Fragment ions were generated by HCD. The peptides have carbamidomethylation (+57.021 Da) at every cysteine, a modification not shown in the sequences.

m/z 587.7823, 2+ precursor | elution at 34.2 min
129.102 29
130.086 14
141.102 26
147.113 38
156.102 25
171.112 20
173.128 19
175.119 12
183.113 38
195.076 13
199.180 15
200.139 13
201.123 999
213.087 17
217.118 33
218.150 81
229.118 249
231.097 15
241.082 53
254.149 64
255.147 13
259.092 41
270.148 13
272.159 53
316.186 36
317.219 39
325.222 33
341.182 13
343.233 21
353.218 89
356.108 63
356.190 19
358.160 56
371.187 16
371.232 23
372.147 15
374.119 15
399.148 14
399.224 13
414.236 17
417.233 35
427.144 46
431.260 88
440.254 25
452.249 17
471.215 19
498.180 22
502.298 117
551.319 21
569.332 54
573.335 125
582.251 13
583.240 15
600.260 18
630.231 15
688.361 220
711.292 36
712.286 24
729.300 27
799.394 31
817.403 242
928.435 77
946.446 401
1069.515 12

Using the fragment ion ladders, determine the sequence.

Given a precursor m/z of 587.7823 and a charge of 2+, the neutral mass equals 1173.550 Da.

y ladder, starting at 19.018 for water plus a proton, read from the C-terminus:
y1 147.113: +128.095 = K
y2 218.150: +71.037 = A
y3 317.219: +99.069 = V
y4 431.260: +114.041 = N
y5 502.298: +71.038 = A
y6 573.335: +71.037 = A
y7 688.361: +115.026 = D
y8 817.403: +129.042 = E
y9 946.446: +129.043 = E
From the final y ion to the full peptide (MH+): 228.11 = a gap, perhaps D + L/I, or E + V, or M + P

Series: b; read from: N-terminus; start: a proton (1.007):
b2 229.118: +228.111 = a gap, perhaps D + L/I, or E + V, or M + P
b3 358.160: +129.042 = E

Combined: <228.111>EEDAANVAK. These steps give only the mass of each gap.

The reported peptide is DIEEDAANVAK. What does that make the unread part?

DI weighs 228.111, for the gap of 228.111.
Its calculated mass is 1173.551 Da, and the precursor gives 1173.550.

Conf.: very high, 99%
What each peak is: 201.123 a2; 946.446 y9; 229.118 b2; 817.403 y8; 688.361 y7; 573.335 y6; 502.298 y5; 431.260 y4; 218.150 y2; 928.435 y9-18; 356.108 internal EED-18; 358.160 b3; 241.082 internal EE-18; 259.092 internal EE; 317.219 y3; 147.113 y1; 799.394 y8-18; 129.102 y1-18; 171.112 internal VA; 356.190 internal AANV; 414.236 y4-17; 374.119 internal EED; 231.097 internal EE-28; 130.086 y1-17; 200.139 y2-18